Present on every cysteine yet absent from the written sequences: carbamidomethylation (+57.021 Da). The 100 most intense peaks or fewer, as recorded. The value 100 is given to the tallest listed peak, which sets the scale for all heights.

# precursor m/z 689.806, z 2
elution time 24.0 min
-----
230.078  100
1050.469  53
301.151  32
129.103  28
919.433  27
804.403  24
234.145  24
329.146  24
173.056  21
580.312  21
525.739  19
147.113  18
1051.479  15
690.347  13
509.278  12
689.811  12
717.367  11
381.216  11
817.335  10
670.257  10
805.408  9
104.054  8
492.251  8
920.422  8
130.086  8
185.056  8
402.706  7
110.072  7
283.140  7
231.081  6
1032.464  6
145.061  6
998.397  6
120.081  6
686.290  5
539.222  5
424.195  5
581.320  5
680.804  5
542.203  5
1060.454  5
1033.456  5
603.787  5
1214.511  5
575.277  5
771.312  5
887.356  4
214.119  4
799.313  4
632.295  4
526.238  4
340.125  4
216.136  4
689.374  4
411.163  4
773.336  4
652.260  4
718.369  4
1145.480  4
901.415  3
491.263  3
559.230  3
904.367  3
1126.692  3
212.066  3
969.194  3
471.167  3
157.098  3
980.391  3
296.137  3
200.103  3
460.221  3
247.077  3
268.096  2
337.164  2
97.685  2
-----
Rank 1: DGGVMDSHAQFSK
ID confidence: firm
Molecular formula: C57H87N17O21S
Observed mass: 1377.597 Da
Residues the ladder does not order: none
Explained peaks:
- imm(M), 104.054
- imm(H), 110.072
- imm(F), 120.081
- y1-H2O, 129.103
- y1-NH3, 130.086
- a2, 145.061
- y1, 147.113
- int. GV, 157.098
- b2, 173.056
- int. AQ, 200.103
- b3-H2O, 212.066
- int. GGV, 214.119
- y2-H2O, 216.136
- b3, 230.078
- b3 13C, 231.081
- y2, 234.145
- int. MD, 247.077
- int. SHA, 296.137
- a4, 301.151
- b4, 329.146
- int. HAQ, 337.164
- int. DSH, 340.125
- y3, 381.216
- y7^2, 402.706
- int. DSHA, 411.163
- int. SHAQ, 424.195
- y8^2, 460.221
- int. MDSH, 471.167
- y4-H2O, 491.263
- y4-NH3, 492.251
- y4, 509.278
- y9^2, 525.739
- y9^2 13C, 526.238
- y10^2, 575.277
- y5, 580.312
- y5 13C, 581.320
- y11^2, 603.787
- y12^2, 632.295
- prec-H2O^2, 680.804
- prec^2, 689.811
- y6, 717.367
- y6 13C, 718.369
- a8, 771.312
- b8, 799.313
- y7, 804.403
- y7 13C, 805.408
- y8-H2O, 901.415
- y8, 919.433
- b10-H2O, 980.391
- b10, 998.397
- y9-H2O, 1032.464
- y9, 1050.469
- y9 13C, 1051.479
- b11, 1145.480
- b12-H2O, 1214.511

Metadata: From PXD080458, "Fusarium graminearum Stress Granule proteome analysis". The sample material stems from Fusarium graminearum. Recorded for this sample: extract: stress granule-enriched fraction. Digestion enzyme: trypsin. Acquisition was done on Q Exactive.